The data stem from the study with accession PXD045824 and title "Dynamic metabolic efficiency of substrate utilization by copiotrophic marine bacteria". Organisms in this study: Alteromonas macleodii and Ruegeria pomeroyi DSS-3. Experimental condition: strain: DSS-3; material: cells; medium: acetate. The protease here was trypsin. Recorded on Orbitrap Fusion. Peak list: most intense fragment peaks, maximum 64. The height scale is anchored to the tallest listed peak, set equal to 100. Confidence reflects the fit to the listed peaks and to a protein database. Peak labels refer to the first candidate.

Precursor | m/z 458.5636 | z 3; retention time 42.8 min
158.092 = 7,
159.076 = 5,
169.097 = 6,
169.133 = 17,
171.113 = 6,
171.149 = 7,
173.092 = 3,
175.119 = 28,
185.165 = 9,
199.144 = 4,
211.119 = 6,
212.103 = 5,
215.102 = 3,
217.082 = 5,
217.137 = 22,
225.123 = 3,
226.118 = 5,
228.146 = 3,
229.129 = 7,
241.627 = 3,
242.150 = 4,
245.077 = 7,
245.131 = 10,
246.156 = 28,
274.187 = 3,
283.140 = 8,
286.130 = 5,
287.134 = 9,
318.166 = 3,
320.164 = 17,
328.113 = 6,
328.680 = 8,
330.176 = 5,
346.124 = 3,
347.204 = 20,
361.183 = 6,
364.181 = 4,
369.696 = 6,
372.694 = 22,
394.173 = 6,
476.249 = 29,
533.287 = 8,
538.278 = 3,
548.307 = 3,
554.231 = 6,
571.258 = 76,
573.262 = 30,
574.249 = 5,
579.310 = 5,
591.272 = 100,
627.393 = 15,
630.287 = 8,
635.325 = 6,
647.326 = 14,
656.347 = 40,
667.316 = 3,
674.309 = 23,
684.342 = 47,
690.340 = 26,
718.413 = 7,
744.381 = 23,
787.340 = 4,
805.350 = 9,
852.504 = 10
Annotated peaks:
175.119,y1
246.156,y2
347.204,y3
476.249,y4
591.272,y5
690.340,y6
228.146,b2
571.258,b5
286.130,b5^2+
684.342,b6
158.092,y1-17
229.129,y2-17
330.176,y3-17
573.262,y5-18
574.249,y5-17
287.134,y5-18^2+
211.119,b2-17
554.231,b5-17
667.316,b6-17
656.347,a6
173.092,int. TA
215.102,int. VD
217.082,int. DE-28
245.077,int. DE
328.113,int. DET-18
346.124,int. DET
Possible peptides: {"ARNDNLVDETAR": 0.99}
Calculated mass: 1372.6695 Da
Error: -0.4 ppm
Intensity explained: 61%
Backbone bonds with an ion: 8 of 11
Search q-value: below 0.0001
Source protein: 3,4-dihydroxy-2-butanone 4-phosphate synthase (ribB, Q5LSK6)
Taxon: Ruegeria pomeroyi
Order not shown by the fragments: A1-R2, N3-N5